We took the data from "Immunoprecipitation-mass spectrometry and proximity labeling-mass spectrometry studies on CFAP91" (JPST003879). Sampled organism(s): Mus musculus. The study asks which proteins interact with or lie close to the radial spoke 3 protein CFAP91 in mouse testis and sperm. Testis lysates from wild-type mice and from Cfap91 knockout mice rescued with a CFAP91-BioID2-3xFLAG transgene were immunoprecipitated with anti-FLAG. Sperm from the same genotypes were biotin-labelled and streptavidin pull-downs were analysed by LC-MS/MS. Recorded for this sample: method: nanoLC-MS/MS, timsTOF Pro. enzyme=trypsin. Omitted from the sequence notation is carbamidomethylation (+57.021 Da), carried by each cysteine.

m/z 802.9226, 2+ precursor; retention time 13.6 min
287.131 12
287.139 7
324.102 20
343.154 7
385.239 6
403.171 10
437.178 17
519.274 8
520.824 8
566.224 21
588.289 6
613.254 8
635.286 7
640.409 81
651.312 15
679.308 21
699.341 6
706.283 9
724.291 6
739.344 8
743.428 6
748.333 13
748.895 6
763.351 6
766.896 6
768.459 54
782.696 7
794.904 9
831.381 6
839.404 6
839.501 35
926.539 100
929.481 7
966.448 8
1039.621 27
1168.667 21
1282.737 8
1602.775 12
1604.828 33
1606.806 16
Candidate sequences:
- YCIELSAQPVGLVR	near certain, 99%
Mods: only the fixed ones
Molecular formula: C71H117N19O21S
Monoisotopic mass: 1603.8392 Da
Precursor error: -5.3 ppm
Share of listed intensity explained: 70%
Bonds covered: 7 of 13
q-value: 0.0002
Explained peaks: 640.409 = y(6) | 768.459 = y(7) | 839.501 = y(8) | 926.539 = y(9) | 1039.621 = y(10) | 1168.667 = y(11) | 324.102 = b(2) | 437.178 = b(3) | 566.224 = b(4) | 679.308 = b(5) | 748.333 = b(6)-H2O | 651.312 = a(5) | 1604.828 = p | 287.131 = int. SAQ